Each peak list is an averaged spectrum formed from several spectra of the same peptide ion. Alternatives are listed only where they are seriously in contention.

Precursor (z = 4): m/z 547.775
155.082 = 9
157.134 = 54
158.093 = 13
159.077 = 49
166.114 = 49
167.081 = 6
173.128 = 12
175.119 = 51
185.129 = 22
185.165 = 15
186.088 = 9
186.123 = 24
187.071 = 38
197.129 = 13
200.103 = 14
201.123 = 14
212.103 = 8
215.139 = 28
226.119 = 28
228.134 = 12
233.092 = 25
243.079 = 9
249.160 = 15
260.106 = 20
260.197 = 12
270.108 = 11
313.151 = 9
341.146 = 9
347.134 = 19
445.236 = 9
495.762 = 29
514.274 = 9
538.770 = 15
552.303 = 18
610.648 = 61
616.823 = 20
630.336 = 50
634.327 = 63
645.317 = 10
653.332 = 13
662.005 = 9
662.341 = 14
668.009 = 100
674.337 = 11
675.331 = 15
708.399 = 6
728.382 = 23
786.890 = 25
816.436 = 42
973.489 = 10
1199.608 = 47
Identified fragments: y1 +R (175.119); y2++ +R (166.114); y5 +MAE (662.341); y7++ +VQ (445.236); y8++ +T (495.762); y9++ +I (552.303); y10++ +E (616.823); y11++ +D (674.337); y13++ +PQ (786.890); y15+++ +TR (610.648); y16+++ +A (634.327); y17+++ +T (668.009); b2 +GE (187.071); y1-NH3 (158.093); y4-NH3 (514.274); y5-NH3 (645.317); y8-NH3 (973.489); b3-H2O (270.108); b4-H2O (341.146); a2 (159.077); internal TV-CO (173.128); internal IT-H2O (197.129); internal TV (201.123); internal IT (215.139); internal PQ (226.119); internal VQ (228.134); internal QM (260.106)
Hits:
* GETATRPQDEITVQMAERR, 0.99
PTMs: none | Elemental formula: C88H150N30O33S | Backbone bonds with an ion: 12 of 18 | From protein: Exoribonuclease 2 (rnb, P30850) | Residues: 517-535 | Order taken from the database: G1-E2, T5-R6, P7-Q8, V13-Q14, M15-E17

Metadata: Organism(s): Escherichia coli. The fragmentation method was HCD.